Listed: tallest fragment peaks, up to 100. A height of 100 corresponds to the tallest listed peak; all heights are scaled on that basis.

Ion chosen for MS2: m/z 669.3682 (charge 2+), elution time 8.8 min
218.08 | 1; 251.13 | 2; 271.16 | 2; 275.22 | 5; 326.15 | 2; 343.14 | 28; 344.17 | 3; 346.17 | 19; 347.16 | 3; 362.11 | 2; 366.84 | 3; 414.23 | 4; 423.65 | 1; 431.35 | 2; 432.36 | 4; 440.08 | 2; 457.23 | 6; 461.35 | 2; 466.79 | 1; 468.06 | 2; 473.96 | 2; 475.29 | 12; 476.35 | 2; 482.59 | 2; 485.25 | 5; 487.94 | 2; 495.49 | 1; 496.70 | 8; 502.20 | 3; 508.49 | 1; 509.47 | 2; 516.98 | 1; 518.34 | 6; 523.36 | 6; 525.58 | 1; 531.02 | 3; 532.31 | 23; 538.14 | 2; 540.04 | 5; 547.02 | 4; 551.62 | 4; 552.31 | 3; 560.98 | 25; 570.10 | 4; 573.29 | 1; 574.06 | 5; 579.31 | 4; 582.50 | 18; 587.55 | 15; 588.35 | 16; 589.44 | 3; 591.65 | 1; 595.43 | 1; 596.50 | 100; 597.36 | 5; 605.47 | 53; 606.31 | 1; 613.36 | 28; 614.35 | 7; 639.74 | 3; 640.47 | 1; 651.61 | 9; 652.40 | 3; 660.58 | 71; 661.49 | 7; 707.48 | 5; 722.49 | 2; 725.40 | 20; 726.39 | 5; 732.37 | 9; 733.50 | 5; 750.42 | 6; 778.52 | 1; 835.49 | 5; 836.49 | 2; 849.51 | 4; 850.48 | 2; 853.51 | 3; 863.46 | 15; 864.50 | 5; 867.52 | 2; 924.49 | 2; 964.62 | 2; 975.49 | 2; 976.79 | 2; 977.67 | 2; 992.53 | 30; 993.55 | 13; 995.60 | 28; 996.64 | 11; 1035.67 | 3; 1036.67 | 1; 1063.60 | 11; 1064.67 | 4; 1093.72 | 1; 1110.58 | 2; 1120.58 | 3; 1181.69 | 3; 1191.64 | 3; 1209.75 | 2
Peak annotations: 275.22 y3; 343.14 b3; 346.17 y4; 414.23 b4; 475.29 y5; 476.35 y5 iso1; 485.25 b5; 496.70 b9^2; 532.31 b10^2; 560.98 b11^2; 582.50 y12-H2O^2; 588.35 y6; 589.44 y6 iso1; 596.50 b12^2; 613.36 b6; 614.35 b6 iso1; 660.58 precursor-H2O^2; 707.48 y7-H2O; 725.40 y7; 726.39 y7 iso1; 732.37 b7-H2O; 750.42 b7; 853.51 y8; 863.46 b8; 864.50 b8 iso1; 924.49 y9; 975.49 b9-NH3; 992.53 b9; 993.55 b9 iso1; 995.60 y10; 996.64 y10 iso1; 1063.60 b10; 1064.67 b10 iso1; 1110.58 y11; 1120.58 b11; 1181.69 y12; 1191.64 b12
Possible identities:
  RADAAKHLEAGAK	99%
Modifications: none | Elemental formula: C56H96N20O18 | Calculated monoisotopic mass: 1336.7211 Da | Precursor mass error: +0.5 ppm | Intensity explained: 70% | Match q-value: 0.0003 | Protein: Glyceraldehyde-3-phosphate dehydrogenase 1 (gapA, P09124) | Organism: Bacillus subtilis

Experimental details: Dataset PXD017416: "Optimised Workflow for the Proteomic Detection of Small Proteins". Derived from Bacillus subtilis subsp. subtilis str. 168. Sample details: strain: 168 trp+; material: cells (intracellular proteins); extract: Arg-C digest; method: LTQ Orbitrap Elite, CID. Ions fragmented via CID. Fragment tolerance: 0.5 m/z.